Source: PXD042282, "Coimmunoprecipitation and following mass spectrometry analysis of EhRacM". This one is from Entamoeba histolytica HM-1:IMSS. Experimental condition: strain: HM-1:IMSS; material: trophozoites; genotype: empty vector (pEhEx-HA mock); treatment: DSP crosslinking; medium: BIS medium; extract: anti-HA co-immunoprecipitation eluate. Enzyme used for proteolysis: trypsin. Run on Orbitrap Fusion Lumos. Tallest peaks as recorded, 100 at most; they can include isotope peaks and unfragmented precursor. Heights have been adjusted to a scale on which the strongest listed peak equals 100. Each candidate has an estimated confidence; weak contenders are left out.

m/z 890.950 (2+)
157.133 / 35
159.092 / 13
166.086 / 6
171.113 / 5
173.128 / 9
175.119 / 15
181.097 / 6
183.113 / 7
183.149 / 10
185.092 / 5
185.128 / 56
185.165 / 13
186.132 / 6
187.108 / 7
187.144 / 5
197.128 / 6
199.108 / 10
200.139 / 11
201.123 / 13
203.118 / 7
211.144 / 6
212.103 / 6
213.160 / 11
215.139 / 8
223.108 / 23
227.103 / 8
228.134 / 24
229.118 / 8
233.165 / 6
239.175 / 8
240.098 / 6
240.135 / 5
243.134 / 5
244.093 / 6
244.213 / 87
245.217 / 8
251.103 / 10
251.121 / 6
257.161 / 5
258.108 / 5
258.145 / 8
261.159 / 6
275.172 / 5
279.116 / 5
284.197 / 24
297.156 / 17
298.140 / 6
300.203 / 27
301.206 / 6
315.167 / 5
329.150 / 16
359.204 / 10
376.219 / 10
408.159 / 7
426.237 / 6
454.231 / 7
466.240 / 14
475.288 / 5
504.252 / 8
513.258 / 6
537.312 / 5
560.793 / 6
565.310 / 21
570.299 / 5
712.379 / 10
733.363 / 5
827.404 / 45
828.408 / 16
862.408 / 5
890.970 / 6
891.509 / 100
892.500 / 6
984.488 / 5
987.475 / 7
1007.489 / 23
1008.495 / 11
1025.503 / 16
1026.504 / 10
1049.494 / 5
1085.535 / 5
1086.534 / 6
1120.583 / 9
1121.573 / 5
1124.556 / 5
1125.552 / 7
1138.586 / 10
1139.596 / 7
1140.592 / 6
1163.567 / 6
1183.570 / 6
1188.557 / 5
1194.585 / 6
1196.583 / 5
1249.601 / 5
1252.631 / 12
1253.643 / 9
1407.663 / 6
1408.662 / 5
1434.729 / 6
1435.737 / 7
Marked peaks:
166.086  y1
329.150  y2
201.123  b2
466.240  b4
565.310  b5
712.379  b6
827.404  b7
1025.503  b9
513.258  b9++
1138.586  b10
1252.631  b11
183.113  b2-H2O
1007.489  b9-H2O
504.252  b9-H2O++
1120.583  b10-H2O
560.793  b10-H2O++
1434.729  b13-H2O
173.128  a2
537.312  a5
297.156  int NLS-H2O
315.167  int NLS
426.237  int PTIN
828.408  b7 isotope
1008.495  b9-H2O isotope
1026.504  b9 isotope
1139.596  b10 isotope
1140.592  b10 2nd isotope
1253.643  b11 isotope
1435.737  b13-H2O isotope
What it could be:
* SLQHVFDPTINLSYF - confident, 99%
Modifications: none
Matched intensity: 29%
Order taken from the database: S1-L2, Q3-H4, P8-T9, L12-S13